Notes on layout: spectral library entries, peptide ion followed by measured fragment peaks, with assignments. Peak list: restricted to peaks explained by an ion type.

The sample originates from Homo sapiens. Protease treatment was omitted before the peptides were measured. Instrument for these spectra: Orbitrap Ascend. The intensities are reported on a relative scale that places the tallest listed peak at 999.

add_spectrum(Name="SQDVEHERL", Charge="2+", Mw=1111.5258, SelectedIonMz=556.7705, data=[(110.071, 95, "imm(H)"), (216.098, 232, "b(2)"), (331.125, 172, "b(3)"), (391.711, 94, "y(6)^2"), (417.248, 91, "y(3)"), (449.228, 65, "y(7)^2"), (504.739, 81, "y(8)-17^2"), (554.306, 223, "y(4)"), (683.343, 374, "y(5)"), (782.417, 187, "y(6)"), (897.441, 552, "y(7)"), (1112.541, 999, "prec")])
Certainty: 0.99